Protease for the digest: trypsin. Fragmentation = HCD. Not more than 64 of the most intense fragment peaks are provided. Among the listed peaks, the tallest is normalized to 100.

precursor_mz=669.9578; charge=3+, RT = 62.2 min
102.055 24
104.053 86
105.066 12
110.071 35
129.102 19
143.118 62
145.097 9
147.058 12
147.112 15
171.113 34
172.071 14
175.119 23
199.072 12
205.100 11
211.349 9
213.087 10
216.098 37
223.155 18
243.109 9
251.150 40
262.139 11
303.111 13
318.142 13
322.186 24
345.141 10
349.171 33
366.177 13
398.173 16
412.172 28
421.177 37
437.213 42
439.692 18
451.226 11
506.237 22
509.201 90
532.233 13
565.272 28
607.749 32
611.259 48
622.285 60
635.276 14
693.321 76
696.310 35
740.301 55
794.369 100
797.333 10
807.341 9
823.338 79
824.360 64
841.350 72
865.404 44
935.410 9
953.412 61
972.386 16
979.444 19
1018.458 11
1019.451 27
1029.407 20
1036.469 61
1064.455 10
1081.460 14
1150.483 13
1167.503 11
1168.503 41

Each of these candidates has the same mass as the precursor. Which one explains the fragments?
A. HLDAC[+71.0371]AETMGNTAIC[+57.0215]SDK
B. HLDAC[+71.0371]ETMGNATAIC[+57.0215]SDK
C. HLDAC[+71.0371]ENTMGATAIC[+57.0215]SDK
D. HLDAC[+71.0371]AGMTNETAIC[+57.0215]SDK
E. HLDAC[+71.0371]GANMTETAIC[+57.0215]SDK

B, i.e. HLDAC[+71.0371]ETMGNATAIC[+57.0215]SDK.

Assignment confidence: 0.90
Fragment assignments:
mz,ion
102.055,imm(E)
104.053,imm(M)
110.071,imm(H)
129.102,y1-H2O
147.112,y1
172.071,GN internal
223.155,a2
243.109,GNA internal
251.150,b2
262.139,y2
303.111,MGN internal
349.171,y3
366.177,b3
412.172,b7-H2O++
421.177,b7++
437.213,b4
509.201,y4
607.749,b11++
611.259,b5
622.285,y5
693.321,y6
740.301,b6
794.369,y7
823.338,b7-H2O
841.350,b7
865.404,y8
972.386,b8
979.444,y9
1018.458,y10-H2O
1019.451,y10-NH3
1029.407,b9
1036.469,y10
1150.483,y11-NH3
1167.503,y11